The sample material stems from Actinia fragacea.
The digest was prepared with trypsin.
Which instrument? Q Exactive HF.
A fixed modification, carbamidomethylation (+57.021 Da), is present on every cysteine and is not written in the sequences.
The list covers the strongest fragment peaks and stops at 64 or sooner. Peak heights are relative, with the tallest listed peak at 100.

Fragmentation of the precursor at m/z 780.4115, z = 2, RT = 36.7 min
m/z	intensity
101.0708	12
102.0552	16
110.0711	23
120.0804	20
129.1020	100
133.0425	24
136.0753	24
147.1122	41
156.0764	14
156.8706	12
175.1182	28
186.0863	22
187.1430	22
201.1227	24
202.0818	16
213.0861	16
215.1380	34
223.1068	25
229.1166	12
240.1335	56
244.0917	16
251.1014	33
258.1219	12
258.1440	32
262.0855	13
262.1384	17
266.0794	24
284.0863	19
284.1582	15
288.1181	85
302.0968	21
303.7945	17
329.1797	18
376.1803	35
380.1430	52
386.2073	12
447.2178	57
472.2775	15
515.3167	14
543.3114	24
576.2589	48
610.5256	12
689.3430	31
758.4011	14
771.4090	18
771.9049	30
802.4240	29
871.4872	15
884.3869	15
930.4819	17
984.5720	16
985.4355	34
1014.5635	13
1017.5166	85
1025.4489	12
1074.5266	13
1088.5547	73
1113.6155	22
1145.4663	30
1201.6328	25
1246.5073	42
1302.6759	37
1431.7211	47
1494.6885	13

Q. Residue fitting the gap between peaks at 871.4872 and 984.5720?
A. Subtraction gives 113.0848, which matches the residue mass of leucine or isoleucine (L/I) (113.0841).

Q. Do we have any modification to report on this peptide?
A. No modifications to list.

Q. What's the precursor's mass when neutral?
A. The value is 1558.808 Da, the product of (m/z − 1.00728) and 2.

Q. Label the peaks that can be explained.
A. 101.0708 (imm Q), 102.0552 (imm E), 129.1020 (y1-H2O), 147.1122 (y1), 186.0863 (internal AN), 187.1430 (internal TL-CO), 215.1380 (internal TL), 240.1335 (b2-H2O), 258.1440 (b2), 262.1384 (y2), 329.1797 (internal SQL), 376.1803 (y3), 447.2178 (y4), 472.2775 (b4), 515.3167 (a5), 543.3114 (b5), 576.2589 (y5), 689.3430 (y6), 758.4011 (b7), 771.4090 (prec-H2O^2), 771.9049 (prec-NH3^2), 802.4240 (y7), 871.4872 (b8), 930.4819 (y8), 984.5720 (b9), 1017.5166 (y9), 1088.5547 (y10), 1113.6155 (b10), 1201.6328 (y11), 1302.6759 (y12), 1431.7211 (y13)

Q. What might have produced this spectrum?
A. KETLASQLLEANDK - 0.90

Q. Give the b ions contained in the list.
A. b2, b4, b5, b7, b8, b9 and b10.

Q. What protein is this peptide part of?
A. GRIP and coiled-coil domain-containing protein 2-like (LOC116301995, A0A6P8IJG5, Actinia tenebrosa), residues 803 to 816.